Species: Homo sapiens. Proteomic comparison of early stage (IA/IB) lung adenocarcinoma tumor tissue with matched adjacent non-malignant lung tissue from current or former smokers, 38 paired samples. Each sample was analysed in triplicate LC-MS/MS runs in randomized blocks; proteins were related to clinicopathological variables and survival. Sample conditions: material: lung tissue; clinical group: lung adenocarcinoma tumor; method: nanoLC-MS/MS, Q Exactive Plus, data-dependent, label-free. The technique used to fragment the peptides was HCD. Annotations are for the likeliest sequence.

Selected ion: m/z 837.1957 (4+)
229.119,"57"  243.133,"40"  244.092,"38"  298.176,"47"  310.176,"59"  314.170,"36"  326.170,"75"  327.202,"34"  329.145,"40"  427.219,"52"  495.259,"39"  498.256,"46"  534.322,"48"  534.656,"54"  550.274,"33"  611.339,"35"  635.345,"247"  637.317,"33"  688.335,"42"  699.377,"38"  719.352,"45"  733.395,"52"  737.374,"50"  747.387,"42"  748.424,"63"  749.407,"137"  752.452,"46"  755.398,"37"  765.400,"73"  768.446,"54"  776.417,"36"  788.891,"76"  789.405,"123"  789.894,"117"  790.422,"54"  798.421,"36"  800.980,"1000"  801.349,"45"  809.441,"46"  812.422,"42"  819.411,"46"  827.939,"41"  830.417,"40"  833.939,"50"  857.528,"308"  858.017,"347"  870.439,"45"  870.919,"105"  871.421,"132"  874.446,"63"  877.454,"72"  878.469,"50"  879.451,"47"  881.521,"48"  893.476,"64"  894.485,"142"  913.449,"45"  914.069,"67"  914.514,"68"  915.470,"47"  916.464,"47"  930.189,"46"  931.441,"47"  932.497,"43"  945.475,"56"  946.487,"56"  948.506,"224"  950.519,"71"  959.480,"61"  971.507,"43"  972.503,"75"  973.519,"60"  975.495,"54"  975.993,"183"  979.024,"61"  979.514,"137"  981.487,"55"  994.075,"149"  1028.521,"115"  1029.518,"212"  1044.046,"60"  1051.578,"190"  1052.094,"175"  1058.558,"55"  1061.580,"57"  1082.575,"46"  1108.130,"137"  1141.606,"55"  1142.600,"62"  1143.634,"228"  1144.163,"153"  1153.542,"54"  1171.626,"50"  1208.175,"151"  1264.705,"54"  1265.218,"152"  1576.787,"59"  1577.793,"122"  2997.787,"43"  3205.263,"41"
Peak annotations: [(752.452, "y13^2"), (800.980, "y14^2 +P"), (534.322, "y14^3"), (857.528, "y15^2 +L"), (914.069, "y16^2 +I"), (994.075, "y17^2 +C(cam)"), (1051.578, "y18^2 +D"), (1108.130, "y19^2 +L"), (1143.634, "y20^2 +A"), (1208.175, "y21^2 +E"), (1264.705, "y22^2 +L"), (1058.558, "y29^3"), (931.441, "b10"), (244.092, "int GN(deam)A"), (314.170, "int LEA"), (534.656, "y14^3 M+1"), (1265.218, "y22^2 M+1")]
Peptide: DGN(deam)ASGTTLLEALDC(cam)ILPPTRPTDKPLRLPL
Confidence: fairly confident, 90%
PTMs: deamidation on N3 and carbamidomethylation on C15
Chemical formula: C146H245N39O48S
Calculated monoisotopic mass: 3344.7650 Da
Precursor error: -3.4 ppm
Share of listed intensity explained: 31%